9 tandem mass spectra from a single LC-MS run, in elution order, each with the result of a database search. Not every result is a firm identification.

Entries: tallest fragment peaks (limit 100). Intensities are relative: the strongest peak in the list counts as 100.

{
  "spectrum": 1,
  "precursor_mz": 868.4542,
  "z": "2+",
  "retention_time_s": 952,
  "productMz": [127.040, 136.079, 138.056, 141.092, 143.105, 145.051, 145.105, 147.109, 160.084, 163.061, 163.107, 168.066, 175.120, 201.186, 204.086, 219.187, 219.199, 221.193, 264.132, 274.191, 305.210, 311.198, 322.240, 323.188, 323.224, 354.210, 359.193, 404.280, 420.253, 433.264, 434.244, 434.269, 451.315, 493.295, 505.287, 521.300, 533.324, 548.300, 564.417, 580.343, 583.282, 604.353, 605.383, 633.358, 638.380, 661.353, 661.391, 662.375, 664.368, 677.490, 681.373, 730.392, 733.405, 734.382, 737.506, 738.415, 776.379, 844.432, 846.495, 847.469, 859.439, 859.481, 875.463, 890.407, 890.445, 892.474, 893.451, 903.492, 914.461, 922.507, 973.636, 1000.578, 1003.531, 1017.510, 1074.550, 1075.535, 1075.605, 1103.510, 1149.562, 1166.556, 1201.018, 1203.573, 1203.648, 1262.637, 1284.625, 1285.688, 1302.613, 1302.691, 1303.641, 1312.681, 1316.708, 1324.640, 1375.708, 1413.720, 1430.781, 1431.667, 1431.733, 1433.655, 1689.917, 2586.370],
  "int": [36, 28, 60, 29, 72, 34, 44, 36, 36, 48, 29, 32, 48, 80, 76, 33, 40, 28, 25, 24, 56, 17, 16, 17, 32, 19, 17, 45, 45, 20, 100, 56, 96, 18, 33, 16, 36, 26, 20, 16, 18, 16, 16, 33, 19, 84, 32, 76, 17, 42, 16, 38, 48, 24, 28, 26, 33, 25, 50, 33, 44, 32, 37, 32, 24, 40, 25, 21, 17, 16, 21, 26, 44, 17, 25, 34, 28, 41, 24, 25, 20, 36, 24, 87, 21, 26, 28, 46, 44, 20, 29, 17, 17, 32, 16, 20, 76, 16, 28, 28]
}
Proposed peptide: (itraq8)-EVEAIGGN(deam)IGASASR
Conf.: probable
Ions assigned: y7 at 661.353, b3 at 662.375, b5 at 846.495, y1 at 175.120, b4 at 733.405, y11 at 1003.531, parent-18^2 at 859.439, y13 at 1203.573, b2 at 533.324, y8 at 776.379, b11 at 1316.708, y12 at 1074.550, y10 at 890.445, b6 at 903.492

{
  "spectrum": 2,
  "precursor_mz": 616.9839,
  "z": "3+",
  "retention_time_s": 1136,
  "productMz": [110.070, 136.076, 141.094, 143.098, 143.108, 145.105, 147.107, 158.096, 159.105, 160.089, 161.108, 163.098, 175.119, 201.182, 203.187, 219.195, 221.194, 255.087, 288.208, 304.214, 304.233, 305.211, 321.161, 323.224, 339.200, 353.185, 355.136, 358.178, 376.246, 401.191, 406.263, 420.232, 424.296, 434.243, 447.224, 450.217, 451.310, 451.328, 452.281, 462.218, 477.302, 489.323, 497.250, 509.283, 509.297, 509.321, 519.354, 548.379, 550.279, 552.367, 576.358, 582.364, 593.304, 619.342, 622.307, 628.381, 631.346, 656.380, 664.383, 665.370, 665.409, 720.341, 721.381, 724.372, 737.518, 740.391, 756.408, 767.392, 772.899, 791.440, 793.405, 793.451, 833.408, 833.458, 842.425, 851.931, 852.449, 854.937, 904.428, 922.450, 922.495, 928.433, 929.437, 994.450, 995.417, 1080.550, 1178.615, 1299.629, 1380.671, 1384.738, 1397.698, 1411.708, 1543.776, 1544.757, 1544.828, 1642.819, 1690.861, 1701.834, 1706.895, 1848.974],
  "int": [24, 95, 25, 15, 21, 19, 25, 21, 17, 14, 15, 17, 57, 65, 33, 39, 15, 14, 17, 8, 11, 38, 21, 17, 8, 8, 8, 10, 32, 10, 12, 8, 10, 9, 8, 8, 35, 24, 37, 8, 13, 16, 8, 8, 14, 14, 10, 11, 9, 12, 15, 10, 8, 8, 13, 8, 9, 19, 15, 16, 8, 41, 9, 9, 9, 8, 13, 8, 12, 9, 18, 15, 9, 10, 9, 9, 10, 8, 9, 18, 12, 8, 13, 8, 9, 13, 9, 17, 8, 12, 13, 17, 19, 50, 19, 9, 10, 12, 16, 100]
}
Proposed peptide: (itraq8)-FGFN(deam)REEGGIVYR
Conf.: probable
Ions assigned: Y immonium at 136.076, y1 at 175.119, whole tag at 305.211, b1 at 452.281, y2-17 at 321.161, b3 at 656.380, y7 at 793.405, y8 at 922.450, b9 at 1299.629, y6 at 664.383, b2 at 509.297, y12 at 1397.698, b11^2 at 756.408, a3 at 628.381, b7^2 at 593.304, y3-17 at 420.232, y12-17 at 1380.671

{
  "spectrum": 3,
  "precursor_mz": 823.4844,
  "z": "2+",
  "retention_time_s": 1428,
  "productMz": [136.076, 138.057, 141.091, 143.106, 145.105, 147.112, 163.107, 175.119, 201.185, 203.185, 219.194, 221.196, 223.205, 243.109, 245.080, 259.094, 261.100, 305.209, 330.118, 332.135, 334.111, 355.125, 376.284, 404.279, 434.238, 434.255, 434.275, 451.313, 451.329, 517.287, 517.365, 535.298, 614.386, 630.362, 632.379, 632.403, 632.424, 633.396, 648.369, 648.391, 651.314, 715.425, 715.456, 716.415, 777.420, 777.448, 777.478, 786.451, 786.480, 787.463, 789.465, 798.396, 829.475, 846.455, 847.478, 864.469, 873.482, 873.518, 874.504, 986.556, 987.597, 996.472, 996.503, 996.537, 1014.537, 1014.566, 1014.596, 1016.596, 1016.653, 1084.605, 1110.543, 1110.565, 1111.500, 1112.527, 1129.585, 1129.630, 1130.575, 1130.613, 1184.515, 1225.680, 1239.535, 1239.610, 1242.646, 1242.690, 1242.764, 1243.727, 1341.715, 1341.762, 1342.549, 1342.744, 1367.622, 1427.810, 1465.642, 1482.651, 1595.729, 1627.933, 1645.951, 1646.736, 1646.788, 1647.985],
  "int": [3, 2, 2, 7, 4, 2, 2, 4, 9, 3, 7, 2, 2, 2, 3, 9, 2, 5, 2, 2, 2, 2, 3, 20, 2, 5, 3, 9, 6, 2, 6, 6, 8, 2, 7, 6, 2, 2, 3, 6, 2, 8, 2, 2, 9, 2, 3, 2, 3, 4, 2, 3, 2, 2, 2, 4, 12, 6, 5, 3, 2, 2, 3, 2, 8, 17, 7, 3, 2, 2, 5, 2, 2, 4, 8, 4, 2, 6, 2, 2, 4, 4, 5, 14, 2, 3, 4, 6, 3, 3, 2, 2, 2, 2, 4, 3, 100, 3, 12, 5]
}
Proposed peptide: (itraq8)-VLN(deam)GTLLGGQNVR
Conf.: outside chance
Ions assigned: parent at 1645.951, b1 at 404.279, y10 at 1014.566, y12 at 1242.690, y11 at 1129.585, b3-18 at 614.386, b2 at 517.365, b3 at 632.403, y1 at 175.119, a1 at 376.284

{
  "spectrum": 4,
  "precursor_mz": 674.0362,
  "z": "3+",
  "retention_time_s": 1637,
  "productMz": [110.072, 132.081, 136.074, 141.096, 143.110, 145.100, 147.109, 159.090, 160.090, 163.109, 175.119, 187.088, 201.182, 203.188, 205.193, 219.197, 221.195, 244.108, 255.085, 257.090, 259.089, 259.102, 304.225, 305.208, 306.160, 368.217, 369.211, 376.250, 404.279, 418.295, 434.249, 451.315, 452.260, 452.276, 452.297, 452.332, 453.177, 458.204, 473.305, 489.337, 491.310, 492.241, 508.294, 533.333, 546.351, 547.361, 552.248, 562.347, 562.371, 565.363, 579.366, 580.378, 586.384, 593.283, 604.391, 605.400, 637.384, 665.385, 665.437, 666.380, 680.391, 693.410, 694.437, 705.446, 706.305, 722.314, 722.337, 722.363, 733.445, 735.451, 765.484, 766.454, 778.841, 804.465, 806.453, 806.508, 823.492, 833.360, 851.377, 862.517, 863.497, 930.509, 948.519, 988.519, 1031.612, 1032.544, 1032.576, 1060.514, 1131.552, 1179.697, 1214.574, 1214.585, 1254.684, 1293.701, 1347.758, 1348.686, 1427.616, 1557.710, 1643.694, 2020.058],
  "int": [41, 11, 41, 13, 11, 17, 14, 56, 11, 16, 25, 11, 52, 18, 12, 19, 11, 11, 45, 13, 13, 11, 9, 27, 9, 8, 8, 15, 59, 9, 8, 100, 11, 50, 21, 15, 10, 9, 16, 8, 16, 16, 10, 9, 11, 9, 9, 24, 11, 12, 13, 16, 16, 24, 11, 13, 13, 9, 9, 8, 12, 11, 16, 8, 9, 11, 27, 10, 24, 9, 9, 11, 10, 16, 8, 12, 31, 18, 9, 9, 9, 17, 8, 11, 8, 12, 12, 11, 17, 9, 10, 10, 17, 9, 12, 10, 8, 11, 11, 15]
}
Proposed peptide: none found

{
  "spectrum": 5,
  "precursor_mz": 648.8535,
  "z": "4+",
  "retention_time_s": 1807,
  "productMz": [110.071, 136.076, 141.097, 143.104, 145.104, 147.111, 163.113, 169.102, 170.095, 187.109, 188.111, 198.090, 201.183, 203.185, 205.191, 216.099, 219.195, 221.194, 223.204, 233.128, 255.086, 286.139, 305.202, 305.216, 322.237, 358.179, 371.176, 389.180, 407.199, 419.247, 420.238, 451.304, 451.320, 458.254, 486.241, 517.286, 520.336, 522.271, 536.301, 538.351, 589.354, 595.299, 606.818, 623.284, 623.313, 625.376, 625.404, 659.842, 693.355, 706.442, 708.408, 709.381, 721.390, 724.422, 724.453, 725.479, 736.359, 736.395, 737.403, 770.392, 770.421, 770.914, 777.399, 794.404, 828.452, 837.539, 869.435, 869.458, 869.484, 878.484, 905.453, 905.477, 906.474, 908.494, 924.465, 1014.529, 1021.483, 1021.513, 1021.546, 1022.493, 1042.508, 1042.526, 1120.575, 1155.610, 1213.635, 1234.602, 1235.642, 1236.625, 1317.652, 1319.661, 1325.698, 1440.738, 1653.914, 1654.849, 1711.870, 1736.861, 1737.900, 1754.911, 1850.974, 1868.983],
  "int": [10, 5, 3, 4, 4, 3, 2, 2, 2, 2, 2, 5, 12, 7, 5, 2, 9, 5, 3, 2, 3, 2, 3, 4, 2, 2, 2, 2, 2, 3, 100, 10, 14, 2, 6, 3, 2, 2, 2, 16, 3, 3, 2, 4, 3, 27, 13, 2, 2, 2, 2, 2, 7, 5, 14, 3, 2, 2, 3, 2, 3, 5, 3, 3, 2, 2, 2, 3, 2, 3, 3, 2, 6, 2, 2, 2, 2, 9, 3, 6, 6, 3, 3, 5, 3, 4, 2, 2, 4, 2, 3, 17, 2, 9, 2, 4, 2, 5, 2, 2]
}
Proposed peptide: (itraq8)-DPPYQHIGIDVN(deam)TLVSSK(itraq8)
Conf.: uncertain
Other candidates: (itraq8)-DPPYQHIGIDVNTLVSSK(itraq8) with an M+1 precursor (uncertain)
The extra dalton could be deamidation or an isotope peak.
Ions assigned for the leading candidate: b1 at 420.238, y3 at 625.376, b10 at 1440.738, y2 at 538.351, y4 at 724.453, y1 at 451.320, H immonium at 110.071, b12 at 1654.849, Y immonium at 136.076, b7 at 1155.610, b2 at 517.286, b4 at 777.399, b6 at 1042.526, b9 at 1325.698, b11^2 at 770.421, b5 at 905.477, int. VS at 187.109, y4-18 at 706.442, b8^2 at 606.818, b13-18 at 1737.900, int. PYQ at 389.180, b13-18^2 at 869.435, b14-18 at 1850.974, int. PPY at 358.179, a6 at 1014.529, y14^2 at 908.494, y2-18 at 520.336, y5 at 837.539, b14 at 1868.983, int. GID at 286.139

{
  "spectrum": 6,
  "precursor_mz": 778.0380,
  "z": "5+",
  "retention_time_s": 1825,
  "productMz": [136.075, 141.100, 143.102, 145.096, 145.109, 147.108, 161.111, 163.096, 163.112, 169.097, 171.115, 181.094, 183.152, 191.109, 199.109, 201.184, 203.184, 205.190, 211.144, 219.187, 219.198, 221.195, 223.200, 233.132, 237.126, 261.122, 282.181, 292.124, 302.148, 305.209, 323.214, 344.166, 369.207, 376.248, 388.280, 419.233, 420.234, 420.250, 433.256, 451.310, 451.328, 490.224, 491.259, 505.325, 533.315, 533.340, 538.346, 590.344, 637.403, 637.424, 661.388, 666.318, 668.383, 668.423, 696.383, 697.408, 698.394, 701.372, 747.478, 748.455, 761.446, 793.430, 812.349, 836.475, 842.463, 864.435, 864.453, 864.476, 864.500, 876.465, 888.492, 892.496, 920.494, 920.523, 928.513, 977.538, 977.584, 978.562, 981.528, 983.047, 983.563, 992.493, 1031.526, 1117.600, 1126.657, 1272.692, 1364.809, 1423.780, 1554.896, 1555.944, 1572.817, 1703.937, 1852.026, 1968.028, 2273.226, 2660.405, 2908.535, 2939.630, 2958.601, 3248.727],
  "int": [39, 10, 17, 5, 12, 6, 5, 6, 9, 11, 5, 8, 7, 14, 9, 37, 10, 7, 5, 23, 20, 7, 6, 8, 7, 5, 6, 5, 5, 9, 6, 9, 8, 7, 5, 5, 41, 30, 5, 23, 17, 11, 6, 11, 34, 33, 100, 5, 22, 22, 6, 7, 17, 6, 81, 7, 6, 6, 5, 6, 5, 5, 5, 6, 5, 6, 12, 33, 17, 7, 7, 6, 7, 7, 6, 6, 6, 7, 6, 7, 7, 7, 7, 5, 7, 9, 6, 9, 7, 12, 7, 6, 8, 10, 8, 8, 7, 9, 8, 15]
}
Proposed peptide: (itraq8)-DLYPALPLPERPADDK(itraq8)PYVPTYQVSK(itraq8) with an M+1 precursor
Conf.: probable
Ions assigned: y2 at 538.346, b3 at 696.383, b1 at 420.234, Y immonium at 136.075, b2 at 533.315, b5 at 864.476, y1 at 451.310, y3 at 637.424, a3 at 668.383, b23 at 3248.727, int. PTYQ at 490.224, a2 at 505.325, b15 at 1968.028, whole tag at 305.209, b21-18 at 2939.630, b18 at 2660.405, int. PERPAD at 666.318, b19^3 at 920.523, y20 at 2908.535, y7 at 1126.657, b6 at 977.538, int. PAL at 282.181, a5 at 836.475, y4-17 at 748.455, b4 at 793.430, y4-18 at 747.478

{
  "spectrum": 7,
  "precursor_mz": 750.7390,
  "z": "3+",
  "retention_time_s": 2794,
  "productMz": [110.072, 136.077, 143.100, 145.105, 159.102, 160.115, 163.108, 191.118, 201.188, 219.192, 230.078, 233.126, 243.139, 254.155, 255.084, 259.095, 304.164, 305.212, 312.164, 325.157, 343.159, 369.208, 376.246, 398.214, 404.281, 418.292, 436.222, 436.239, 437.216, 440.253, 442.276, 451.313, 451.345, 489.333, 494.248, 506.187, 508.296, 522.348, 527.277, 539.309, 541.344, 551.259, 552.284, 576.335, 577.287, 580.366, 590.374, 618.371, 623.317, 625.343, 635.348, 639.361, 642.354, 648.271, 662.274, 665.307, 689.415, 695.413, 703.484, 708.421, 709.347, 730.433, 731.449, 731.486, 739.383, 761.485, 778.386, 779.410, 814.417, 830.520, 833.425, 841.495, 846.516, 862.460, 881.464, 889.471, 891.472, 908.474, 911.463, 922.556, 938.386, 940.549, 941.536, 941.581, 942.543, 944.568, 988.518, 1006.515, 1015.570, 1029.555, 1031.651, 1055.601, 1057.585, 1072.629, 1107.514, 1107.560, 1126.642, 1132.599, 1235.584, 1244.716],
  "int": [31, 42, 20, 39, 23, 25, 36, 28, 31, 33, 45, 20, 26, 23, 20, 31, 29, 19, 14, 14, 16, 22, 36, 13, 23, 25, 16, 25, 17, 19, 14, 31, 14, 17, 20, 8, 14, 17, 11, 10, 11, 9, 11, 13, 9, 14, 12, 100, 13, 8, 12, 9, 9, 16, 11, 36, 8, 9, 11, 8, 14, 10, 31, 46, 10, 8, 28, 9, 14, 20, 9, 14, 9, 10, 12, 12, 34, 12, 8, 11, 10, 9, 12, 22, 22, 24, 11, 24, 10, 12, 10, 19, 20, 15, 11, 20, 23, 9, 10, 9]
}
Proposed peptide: (itraq8)-ALELVNAGATN(deam)LINDGGFR
Conf.: probable
Other candidates: (itraq8)-ALELVNAGATNLINDGGFR with an M+1 precursor (outside chance)
The extra dalton could be deamidation or an isotope peak.
Ions assigned for the leading candidate: b3 at 618.371, int. DGG at 230.078, b1 at 376.246, y6 at 665.307, y8 at 891.472, b4 at 731.449, y7 at 778.386, b6 at 944.568, y9 at 1006.515, b9-17 at 1126.642, y10 at 1107.560, b5 at 830.520, b8-17 at 1055.601, whole tag at 305.212, b2 at 489.333, y6-17 at 648.271, y4 at 436.222, int. IND at 343.159, b8 at 1072.629, a3 at 590.374, y12 at 1235.584, b10 at 1244.716, y5 at 551.259

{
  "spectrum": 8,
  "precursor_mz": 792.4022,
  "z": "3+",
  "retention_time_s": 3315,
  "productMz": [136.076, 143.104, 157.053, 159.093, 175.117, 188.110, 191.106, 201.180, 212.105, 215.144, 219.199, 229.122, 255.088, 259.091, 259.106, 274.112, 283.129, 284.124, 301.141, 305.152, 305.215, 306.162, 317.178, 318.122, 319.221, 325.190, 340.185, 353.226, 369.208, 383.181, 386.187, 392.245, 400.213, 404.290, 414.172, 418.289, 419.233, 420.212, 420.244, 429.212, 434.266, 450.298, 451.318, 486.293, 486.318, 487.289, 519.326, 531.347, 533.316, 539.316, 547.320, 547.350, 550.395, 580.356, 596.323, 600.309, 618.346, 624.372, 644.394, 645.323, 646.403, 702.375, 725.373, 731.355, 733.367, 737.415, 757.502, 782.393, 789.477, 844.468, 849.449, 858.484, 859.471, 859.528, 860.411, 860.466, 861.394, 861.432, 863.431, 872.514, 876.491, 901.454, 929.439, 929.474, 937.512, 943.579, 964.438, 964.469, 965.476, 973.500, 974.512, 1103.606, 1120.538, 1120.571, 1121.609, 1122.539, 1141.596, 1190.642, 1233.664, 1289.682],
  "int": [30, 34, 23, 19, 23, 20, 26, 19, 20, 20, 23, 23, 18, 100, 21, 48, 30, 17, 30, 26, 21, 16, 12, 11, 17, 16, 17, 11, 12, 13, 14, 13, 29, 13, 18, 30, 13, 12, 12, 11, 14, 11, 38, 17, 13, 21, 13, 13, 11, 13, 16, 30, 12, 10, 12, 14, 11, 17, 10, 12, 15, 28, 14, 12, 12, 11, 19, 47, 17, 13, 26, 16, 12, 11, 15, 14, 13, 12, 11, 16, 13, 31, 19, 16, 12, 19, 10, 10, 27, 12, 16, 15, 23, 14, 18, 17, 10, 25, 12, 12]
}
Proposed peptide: (itraq8)-SFADGFPNIFIENAEELR with an M+2 precursor
Conf.: uncertain
Other candidates: (itraq8)-SFADGFPN(deam)IFIENAEELR with an M+1 precursor (outside chance)
The extra dalton could be deamidation or an isotope peak.
Ions assigned for the leading candidate: b5 at 782.393, y3-17 at 400.213, y1 at 175.117, whole tag at 305.215, b8-18 at 1122.539, y8 M+1 at 974.512, b6 at 929.474, y7 at 860.411, y9 at 1120.571, b4 at 725.373, y5-17 at 600.309, b1 at 392.245, b2 at 539.316, y10 at 1233.664, y6 at 731.355, y8 at 973.500

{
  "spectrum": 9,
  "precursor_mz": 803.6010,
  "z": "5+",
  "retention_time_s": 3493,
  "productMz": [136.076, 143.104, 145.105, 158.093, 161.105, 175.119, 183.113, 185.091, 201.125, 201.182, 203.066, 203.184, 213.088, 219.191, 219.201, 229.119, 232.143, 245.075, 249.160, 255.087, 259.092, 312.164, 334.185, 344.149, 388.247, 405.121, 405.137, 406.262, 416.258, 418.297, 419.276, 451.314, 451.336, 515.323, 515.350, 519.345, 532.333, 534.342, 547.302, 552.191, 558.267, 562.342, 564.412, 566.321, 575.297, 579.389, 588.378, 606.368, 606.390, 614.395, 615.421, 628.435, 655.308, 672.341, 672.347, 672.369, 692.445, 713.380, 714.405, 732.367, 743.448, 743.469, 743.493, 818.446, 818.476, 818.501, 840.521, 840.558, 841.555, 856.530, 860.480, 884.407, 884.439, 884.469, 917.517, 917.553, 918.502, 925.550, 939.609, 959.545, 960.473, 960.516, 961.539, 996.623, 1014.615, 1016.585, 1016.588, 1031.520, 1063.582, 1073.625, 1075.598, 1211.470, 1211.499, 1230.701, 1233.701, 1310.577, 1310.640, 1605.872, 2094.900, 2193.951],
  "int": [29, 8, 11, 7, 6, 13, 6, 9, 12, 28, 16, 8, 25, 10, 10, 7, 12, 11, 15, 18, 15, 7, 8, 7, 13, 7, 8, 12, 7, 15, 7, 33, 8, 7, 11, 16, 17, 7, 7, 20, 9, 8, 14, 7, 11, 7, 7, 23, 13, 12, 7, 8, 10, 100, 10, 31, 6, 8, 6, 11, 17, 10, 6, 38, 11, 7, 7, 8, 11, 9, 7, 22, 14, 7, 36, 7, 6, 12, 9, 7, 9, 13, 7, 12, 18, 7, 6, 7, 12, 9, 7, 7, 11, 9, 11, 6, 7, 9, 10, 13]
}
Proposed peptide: (itraq8)-TLSPDVVEDLGIYIVSFDRPGYGESDPDPNQTGR with an M+1 precursor
Conf.: probable
Ions assigned: y6 at 672.341, b5 at 818.446, b6 at 917.517, Y immonium at 136.076, b3 at 606.368, y8 at 884.407, b2 at 519.345, y20 at 2193.951, y1 at 175.119, y2 at 232.143, b1 at 406.262, y5 at 575.297, y6-17 at 655.308, y19 at 2094.900, y5-17 at 558.267, y1-17 at 158.093, b7 at 1016.588

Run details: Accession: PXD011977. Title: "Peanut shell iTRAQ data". The sample originates from Arachis hypogaea. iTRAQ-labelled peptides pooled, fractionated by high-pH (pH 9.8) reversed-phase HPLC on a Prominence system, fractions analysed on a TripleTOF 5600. Proteins were digested with trypsin. Acquisition instrument: TripleTOF 5600.